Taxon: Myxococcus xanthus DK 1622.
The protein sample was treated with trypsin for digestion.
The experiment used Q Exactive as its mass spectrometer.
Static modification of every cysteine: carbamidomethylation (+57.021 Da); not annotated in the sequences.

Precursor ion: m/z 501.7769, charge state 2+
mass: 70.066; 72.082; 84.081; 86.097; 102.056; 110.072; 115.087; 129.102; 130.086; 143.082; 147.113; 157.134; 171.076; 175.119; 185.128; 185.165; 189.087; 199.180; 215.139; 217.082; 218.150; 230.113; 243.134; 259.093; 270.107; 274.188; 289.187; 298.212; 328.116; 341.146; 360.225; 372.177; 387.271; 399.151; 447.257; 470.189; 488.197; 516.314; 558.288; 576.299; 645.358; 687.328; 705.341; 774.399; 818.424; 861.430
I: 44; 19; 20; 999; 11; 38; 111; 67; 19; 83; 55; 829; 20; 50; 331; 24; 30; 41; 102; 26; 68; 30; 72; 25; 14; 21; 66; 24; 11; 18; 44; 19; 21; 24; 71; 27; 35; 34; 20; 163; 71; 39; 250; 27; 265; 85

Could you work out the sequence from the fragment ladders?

The precursor appears at m/z 501.7769 with charge 2+; its neutral mass is 1001.539 Da.

y series, C-terminal end first, starting from the mass of water plus a proton (19.018):
y1 147.113: +128.095 = K
y2 218.150: +71.037 = A
y3 289.187: +71.037 = A
y4 360.225: +71.038 = A
y5 447.257: +87.032 = S
y6 576.299: +129.042 = E
y7 705.341: +129.042 = E
y8 818.424: +113.083 = L/I
Gap from the last y ion to MH+: 184.12 = a gap that may be A + L/I (this step gives no order)

From the N-terminus, the b series, with one proton (1.007) as its origin:
b2 185.128: +184.121 = a gap that may be A + L/I (this step gives no order)
b3 298.212: +113.084 = L/I

That gives <gap 184.121>LEESAAAK; these steps do not settle the rest. Leu and Ile weigh the same, so both are written L.

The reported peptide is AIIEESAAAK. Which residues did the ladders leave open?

184.121 = AI (calculated 184.121)
The peptide's calculated mass is 1001.539 Da.

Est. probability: 0.99
Fragment annotation: 86.097 is immonium L/I, 157.134 is a2, 185.128 is b2, 818.424 is y8, 705.341 is y7, 576.299 is y6, 115.087 is int(AA-CO), 215.139 is int(IE-CO), 143.082 is int(AA), 243.134 is int(IE), 447.257 is y5, 218.150 is y2, 129.102 is y1-H2O, 289.187 is y3, 147.113 is y1, 360.225 is y4, 687.328 is y7-H2O, 230.113 is int(SAA), 189.087 is int(ES-CO), 217.082 is int(ES), 259.093 is int(EE), 298.212 is b3, 84.081 is immonium K-NH3, 558.288 is y6-H2O, 130.086 is y1-NH3, 372.177 is int(IEE), 102.056 is immonium E